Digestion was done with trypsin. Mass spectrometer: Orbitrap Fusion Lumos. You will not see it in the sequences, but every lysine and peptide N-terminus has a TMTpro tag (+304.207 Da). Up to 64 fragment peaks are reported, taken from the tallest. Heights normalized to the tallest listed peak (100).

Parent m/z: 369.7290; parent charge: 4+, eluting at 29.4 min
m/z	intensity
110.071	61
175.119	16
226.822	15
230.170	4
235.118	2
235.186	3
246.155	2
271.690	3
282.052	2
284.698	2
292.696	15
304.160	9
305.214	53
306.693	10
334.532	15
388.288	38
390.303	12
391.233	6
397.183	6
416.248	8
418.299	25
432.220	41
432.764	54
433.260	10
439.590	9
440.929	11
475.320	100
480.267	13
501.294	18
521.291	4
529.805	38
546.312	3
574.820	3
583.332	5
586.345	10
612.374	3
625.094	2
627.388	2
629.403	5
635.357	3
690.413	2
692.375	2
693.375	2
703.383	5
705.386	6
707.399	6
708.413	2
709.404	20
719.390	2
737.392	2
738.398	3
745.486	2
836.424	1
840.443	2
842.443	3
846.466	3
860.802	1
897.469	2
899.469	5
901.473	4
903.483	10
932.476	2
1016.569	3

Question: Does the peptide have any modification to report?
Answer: Negative.

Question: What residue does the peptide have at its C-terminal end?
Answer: R, that is, arginine.

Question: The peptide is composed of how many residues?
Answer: Peptide length = 7 residues.

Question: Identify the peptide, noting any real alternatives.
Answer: LGHKQER (confident)

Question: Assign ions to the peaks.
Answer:
b2	475.320
immonium H	110.071
y4++	432.764
cleaved tag	305.214
y3	432.220
y6++	529.805
b1	418.299
y5++	501.294
y1	175.119
y5+++	334.532
a1	390.303
b3++	306.693
y2	304.160
y6-NH3++	521.291
b3	612.374
KQE internal	690.413
GHK internal	627.388

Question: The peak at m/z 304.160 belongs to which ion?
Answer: m/z 304.160 is due to y2, that is, the last 2 residues (ER), charge 1+.